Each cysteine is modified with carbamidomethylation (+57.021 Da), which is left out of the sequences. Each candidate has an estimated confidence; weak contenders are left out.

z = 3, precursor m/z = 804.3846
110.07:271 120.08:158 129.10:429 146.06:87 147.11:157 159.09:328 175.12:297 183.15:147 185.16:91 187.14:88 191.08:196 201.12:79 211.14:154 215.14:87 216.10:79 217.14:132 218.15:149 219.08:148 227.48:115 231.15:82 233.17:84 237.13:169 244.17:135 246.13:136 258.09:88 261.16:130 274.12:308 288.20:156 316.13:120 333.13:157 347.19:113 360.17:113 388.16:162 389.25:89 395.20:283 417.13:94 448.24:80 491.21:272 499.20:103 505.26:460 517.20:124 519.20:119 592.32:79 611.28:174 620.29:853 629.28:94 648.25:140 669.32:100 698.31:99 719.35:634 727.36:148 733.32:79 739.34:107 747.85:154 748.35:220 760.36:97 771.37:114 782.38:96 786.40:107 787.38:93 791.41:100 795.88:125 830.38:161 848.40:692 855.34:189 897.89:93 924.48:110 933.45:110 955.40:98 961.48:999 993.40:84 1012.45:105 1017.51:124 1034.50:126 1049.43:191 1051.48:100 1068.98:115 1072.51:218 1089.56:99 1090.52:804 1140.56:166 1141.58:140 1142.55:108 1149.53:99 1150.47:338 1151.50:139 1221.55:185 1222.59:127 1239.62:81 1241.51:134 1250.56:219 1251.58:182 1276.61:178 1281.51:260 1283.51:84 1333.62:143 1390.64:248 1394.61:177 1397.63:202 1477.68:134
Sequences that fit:
#1 KFLLDGDEVIMTGHCQGDGYR, 0.90
Elemental formula: C103H159N29O34S2 | Share of listed intensity explained: 14% | Taxon: Bos taurus | Order not shown by the fragments: K1-L3, G6-V9, G13-H14, C15-D18, G19-Y20
Ions assigned:
175.12  y1+
395.20  y3+
855.34  y7+
1049.43  y9+
1150.47  y10+
1281.51  y11+
1394.61  y12+
897.89  y16++
955.40  y17++
389.25  b3+
1017.51  b9+
110.07  H immonium
120.08  F immonium

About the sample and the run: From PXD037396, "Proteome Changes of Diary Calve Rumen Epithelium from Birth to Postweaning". Sample organism: Bos taurus. Experimental condition: strain: Holstein; material: rumen epithelium. Digestion protease: trypsin. Precursors were fragmented using HCD; instrument: Q Exactive HF.